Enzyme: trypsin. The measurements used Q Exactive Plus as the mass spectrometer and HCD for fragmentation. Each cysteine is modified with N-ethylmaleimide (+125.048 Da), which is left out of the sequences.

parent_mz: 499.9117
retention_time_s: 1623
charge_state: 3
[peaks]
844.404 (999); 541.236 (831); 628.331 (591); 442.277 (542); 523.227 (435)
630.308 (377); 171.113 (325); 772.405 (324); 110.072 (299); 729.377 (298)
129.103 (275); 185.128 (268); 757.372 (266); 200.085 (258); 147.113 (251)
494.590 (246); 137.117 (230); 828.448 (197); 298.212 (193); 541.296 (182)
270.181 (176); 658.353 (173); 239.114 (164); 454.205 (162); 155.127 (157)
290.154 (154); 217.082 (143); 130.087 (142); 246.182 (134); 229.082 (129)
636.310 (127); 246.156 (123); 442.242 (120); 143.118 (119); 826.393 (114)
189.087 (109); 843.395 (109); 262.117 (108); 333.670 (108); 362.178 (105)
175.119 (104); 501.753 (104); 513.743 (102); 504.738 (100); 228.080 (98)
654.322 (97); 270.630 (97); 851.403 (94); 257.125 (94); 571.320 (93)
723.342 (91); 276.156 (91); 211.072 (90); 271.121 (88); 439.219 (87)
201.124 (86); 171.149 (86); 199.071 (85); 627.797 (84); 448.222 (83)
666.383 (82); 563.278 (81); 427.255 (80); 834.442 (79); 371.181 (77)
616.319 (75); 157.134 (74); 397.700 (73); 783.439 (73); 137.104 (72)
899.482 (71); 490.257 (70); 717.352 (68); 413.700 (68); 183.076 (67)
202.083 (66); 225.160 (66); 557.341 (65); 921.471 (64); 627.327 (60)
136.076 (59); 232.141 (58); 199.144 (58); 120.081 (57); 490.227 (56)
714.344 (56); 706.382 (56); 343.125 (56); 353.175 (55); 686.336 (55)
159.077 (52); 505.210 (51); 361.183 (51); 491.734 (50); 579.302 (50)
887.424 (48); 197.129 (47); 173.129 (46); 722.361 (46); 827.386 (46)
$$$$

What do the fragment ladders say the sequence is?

The neutral mass of the precursor (m/z 499.9117, 3+) is 1496.713 Da.

y ions, from the C-terminus, starting at water plus a proton (19.018):
y1 185.128: +166.110 = R(+10.01)
y2 298.212: +113.084 = L/I
y3 427.255: +129.043 = E
y4 541.296: +114.041 = N
y5 628.331: +87.035 = S
y6 757.372: +129.041 = E
y7 844.404: +87.032 = S
Last y ion to MH+: 653.32 = a gap, not read here

b series, N-terminal end first, starting from the mass of a proton (1.007):
b2 239.114: +238.107 = a gap (could be H + T, in either order)
b4 454.205: +215.091 = a gap (could be N + T, or Q + S, in either order)
b5 541.236: +87.031 = S
b6 654.322: +113.086 = L/I

Combined: {238.107}{215.091}SLSESNELR[+10.0083]. These steps give only the mass of each gap. L is written for L/I.

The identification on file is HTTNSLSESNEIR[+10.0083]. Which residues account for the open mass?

238.107 = HT (calculated 238.107)
215.091 = TN (calculated 215.091)
Its calculated mass is 1496.709 Da, and the precursor gives 1496.713.

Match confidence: very high
What each peak is:
  110.072 imm H
  173.129 int SL-CO
  185.128 y1+
  189.087 int SE-CO
  199.071 int SE-H2O
  201.124 int SL
  202.083 int NS
  217.082 int SE
  239.114 b2+
  262.117 b5-H2O++
  271.121 b5++
  298.212 y2+
  362.178 b7-H2O++
  371.181 b7++
  413.700 y7-H2O++
  427.255 y3+
  454.205 b4+
  523.227 b5-H2O+
  541.236 b5+
  541.296 y4+
  628.331 y5+
  630.308 y11++
  636.310 b6-H2O+
  654.322 b6+
  723.342 b7-H2O+
  757.372 y6+
  826.393 y7-H2O+
  844.404 y7+